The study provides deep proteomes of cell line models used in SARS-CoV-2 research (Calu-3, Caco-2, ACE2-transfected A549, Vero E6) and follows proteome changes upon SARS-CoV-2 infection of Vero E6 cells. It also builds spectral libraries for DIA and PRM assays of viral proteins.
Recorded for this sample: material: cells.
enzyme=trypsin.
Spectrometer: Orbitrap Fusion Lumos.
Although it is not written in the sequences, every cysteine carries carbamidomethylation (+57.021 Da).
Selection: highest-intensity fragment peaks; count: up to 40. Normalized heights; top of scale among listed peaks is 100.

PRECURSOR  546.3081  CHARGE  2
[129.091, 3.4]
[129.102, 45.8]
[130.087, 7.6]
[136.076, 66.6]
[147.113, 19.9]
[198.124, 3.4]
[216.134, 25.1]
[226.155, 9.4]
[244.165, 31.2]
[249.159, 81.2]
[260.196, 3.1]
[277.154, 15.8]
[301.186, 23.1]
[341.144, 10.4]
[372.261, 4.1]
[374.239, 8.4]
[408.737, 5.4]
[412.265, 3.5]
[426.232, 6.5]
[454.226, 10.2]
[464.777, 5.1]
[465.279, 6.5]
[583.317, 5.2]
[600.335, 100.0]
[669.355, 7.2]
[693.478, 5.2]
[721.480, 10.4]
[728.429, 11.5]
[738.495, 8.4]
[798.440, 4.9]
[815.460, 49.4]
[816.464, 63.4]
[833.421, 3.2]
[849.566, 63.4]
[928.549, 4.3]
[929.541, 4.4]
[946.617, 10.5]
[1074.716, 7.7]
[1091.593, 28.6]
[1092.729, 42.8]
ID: YISKPENLK (confident)
Modifications: none
Elemental formula: C50H82N12O15
Theoretical neutral mass: 1090.6023 Da
Precursor error: -0.6 ppm
Share of listed intensity explained: 58%
Bond coverage: 7 of 8
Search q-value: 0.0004
Precursor neutral mass: 1090.602 Da
Order not fixed by the main ion series: P5-E6
Marked peaks:
y5 600.335
a2 249.159
immonium Y 136.076
y7 815.460
y1-H2O 129.102
int SK 216.134
y1 147.113
b2 277.154
y6 728.429
int PEN 341.144
int PENL 454.226
int KP 226.155
y3 374.239
y1-NH3 130.087
y8²⁺ 464.777
y7-NH3 798.440
y8 928.549
int SK-H2O 198.124
y2 260.196